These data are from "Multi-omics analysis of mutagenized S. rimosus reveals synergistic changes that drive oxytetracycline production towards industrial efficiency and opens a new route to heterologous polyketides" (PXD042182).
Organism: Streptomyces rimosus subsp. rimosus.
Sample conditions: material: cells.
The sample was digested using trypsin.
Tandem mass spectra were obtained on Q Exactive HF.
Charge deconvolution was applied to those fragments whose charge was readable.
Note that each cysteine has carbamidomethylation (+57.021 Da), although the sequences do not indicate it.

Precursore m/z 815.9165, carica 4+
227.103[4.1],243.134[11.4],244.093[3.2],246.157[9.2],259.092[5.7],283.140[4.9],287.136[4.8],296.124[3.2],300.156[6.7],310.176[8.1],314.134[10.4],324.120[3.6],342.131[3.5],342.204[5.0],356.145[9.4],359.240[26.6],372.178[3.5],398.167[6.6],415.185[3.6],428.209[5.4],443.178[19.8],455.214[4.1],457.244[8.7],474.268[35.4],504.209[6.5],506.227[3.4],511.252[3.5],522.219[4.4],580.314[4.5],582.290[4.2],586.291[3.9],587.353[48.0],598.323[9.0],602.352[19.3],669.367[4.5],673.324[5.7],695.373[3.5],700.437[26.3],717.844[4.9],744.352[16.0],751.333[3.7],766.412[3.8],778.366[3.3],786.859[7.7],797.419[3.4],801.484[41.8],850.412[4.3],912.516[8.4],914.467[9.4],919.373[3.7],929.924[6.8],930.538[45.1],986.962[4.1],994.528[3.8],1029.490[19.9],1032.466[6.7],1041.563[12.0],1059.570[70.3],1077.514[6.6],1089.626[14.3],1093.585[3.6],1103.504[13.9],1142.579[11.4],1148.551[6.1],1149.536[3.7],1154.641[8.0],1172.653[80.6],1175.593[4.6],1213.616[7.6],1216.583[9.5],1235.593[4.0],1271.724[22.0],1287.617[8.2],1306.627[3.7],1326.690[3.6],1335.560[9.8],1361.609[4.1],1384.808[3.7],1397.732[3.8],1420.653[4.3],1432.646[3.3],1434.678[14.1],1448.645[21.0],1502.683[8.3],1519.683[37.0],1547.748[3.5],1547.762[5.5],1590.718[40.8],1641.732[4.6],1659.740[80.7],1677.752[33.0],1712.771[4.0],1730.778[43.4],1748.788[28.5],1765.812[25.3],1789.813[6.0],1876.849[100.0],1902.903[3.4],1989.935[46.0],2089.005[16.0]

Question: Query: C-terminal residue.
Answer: Arginine (R)

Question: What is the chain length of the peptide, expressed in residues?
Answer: Length: 30 residues.

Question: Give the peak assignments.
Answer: y2 246.157; y3 359.240; y4 474.268; y5 587.353; y6 700.437; y7 801.484; y9 1059.570; y10 1172.653; y11 1271.724; y12 1384.808; b3 314.134; b4 443.178; b12 1335.560; b13 1448.645; b14 1519.683; b15 1590.718; b16 1677.752; b17 1748.788; b18 1876.849; b19 1989.935; b20 2089.005; y4-NH3 457.244; y8-H2O 912.516; y9-H2O 1041.563; y10-H2O 1154.641; b3-H2O 296.124; b5-H2O 522.219; b14-H2O^2+ 751.333; b15-H2O^2+ 786.859; b16-H2O 1659.740; b17-H2O 1730.778; b18-H2O^2+ 929.924; b19-NH3^2+ 986.962; a4 415.185; a13 1420.653; internal PE 227.103; internal LE 243.134; internal EE 259.092; internal SQA 287.136; internal ADL 300.156; internal VLE 342.204; internal PEE 356.145; internal LEE 372.178

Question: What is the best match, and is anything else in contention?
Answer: SPEEPWSQAHADLAASAQLVLEETLLDLAR [firm]

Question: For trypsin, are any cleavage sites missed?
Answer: The peptide contains none.

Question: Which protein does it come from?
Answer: Decarbamoylnovobiocin carbamoyltransferase (novN, A0ABY3YVV6), residues 242 to 271.

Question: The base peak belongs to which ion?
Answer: Peak at m/z 1876.849, assigned b18: the first 18 residues (SPEEPWSQAHADLAASAQ), charge 1+.